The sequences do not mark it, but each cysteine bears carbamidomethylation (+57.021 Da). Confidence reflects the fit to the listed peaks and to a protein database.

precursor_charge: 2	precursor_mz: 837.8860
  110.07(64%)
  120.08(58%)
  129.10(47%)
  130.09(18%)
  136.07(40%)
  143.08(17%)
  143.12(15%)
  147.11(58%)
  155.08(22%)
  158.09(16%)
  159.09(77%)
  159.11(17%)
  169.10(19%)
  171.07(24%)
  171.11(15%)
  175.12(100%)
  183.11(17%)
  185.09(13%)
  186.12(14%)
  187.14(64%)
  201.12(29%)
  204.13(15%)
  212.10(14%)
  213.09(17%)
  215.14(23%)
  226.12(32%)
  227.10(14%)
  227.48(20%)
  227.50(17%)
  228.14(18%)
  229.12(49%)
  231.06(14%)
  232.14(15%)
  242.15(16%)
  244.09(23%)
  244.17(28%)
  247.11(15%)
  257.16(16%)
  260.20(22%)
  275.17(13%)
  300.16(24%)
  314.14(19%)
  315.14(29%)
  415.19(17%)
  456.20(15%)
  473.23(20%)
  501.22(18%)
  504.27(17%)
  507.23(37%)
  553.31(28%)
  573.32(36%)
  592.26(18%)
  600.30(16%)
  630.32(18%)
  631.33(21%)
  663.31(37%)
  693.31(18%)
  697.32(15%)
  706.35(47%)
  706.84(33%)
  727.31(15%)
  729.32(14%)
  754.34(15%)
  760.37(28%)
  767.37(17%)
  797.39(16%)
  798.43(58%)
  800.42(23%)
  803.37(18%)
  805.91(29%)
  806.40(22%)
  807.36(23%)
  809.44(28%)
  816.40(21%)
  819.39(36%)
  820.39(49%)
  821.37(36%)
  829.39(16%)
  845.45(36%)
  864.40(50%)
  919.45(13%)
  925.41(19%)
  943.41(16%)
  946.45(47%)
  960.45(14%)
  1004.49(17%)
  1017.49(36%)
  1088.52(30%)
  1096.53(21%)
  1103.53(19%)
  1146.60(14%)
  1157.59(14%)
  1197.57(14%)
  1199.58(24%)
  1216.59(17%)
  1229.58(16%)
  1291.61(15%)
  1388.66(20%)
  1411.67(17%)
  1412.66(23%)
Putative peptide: LDDDQAAWENELQK
Confidence: 0.99
Competing matches: none in contention
PTMs: none | Elemental formula: C71H107N19O28 | Calculated monoisotopic mass: 1673.7533 Da | Intensity explained: 20% | Cleavages seen: 9 of 13 | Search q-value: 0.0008 | Neutral mass: 1673.757 Da | Residues the ladder does not order: L1-D2, N10-L12
Ions assigned: 147.11 = y1; 275.17 = y2; 631.33 = y5; 760.37 = y6; 946.45 = y7; 1017.49 = y8; 1088.52 = y9; 1216.59 = y10; 229.12 = b2; 729.32 = b7; 129.10 = y1-H2O; 130.09 = y1-NH3; 1199.58 = y10-NH3; 201.12 = a2; 159.09 = imm(W)

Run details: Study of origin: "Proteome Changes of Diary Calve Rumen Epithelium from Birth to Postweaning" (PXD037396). Sample from Bos taurus. The sample: strain: Holstein; material: rumen epithelium. The protein sample was treated with trypsin for digestion. Run on Q Exactive HF, fragmented with HCD.